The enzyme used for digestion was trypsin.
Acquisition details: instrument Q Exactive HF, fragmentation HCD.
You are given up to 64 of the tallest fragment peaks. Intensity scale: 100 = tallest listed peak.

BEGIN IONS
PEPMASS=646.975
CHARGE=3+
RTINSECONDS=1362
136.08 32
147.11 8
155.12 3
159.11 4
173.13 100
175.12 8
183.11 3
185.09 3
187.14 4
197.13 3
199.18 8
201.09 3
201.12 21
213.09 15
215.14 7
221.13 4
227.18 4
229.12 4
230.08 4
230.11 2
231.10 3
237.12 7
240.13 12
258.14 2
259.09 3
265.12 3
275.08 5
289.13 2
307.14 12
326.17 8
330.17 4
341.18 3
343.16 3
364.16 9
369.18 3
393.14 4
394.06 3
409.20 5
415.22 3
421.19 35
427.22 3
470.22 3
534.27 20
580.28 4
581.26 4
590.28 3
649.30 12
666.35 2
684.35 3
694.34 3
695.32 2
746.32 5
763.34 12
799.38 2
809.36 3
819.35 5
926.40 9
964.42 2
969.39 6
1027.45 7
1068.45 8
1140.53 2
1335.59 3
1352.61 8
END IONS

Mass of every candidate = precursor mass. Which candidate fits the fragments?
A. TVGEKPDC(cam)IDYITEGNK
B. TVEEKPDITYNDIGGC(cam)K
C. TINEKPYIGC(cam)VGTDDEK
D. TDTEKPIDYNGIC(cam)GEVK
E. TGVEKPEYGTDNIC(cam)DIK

Candidate B, TVEEKPDITYNDIGGC(cam)K. For the b and y ions, the match counts are 4 for A, 15 for B, 3 for C, 1 for D and 2 for E.

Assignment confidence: almost certain, 99%
What each peak is: 147.11 [y1] | 307.14 [y2] | 364.16 [y3] | 421.19 [y4] | 534.27 [y5] | 649.30 [y6] | 763.34 [y7] | 926.40 [y8] | 1027.45 [y9] | 1140.53 [y10] | 1352.61 [y12] | 201.12 [b2] | 330.17 [b3] | 684.35 [b6] | 799.38 [b7] | 289.13 [y2-H2O] | 746.32 [y7-NH3] | 1335.59 [y12-NH3] | 183.11 [b2-H2O] | 666.35 [b6-H2O] | 580.28 [b10-NH3²⁺] | 173.13 [a2] | 185.09 [internal PD-CO] | 187.14 [internal IT-CO] | 197.13 [internal IT-H2O] | 213.09 [internal PD] | 215.14 [internal IT] | 229.12 [internal VE] | 230.08 [internal ND] | 231.10 [internal EE-CO] | 237.12 [internal TY-CO] | 240.13 [internal EK-H2O] | 258.14 [internal EK] | 259.09 [internal EE] | 265.12 [internal TY] | 275.08 [internal GGC(cam)] | 326.17 [internal PDI] | 341.18 [internal KPD] | 343.16 [internal NDI] | 393.14 [internal YND] | 427.22 [internal PDIT] | 470.22 [internal EKPD] | 590.28 [internal PDITY] | 136.08 [Imm-Y]